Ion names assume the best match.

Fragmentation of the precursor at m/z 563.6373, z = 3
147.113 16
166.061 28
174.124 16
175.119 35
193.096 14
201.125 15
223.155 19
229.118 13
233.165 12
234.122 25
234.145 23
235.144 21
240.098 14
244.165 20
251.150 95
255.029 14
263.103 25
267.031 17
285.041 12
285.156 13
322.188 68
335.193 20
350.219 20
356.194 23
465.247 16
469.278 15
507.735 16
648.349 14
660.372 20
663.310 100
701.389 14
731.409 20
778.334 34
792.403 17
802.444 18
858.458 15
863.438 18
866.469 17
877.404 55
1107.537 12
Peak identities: 147.11 y1 +K, 244.17 y2 +P, 701.39 y6, 1107.54 y9 +DQY, 285.16 b2 +(cam)-VQ, 356.19 b3 +A, 469.28 b4 +L
Ranked matches:
  (cam)-VQALLDQYNSQKPK: uncertain
Precursor neutral mass: 1687.890 Da

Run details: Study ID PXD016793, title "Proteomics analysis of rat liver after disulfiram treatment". Sample organism: Rattus norvegicus. Conditions of this sample: strain: Sprague-Dawley; material: liver; treatment: none (standard diet alone); dose: 0 mg/kg body weight; medium: standard diet; time: 12 weeks. Proteolysis: trypsin. Setup: Q Exactive, HCD.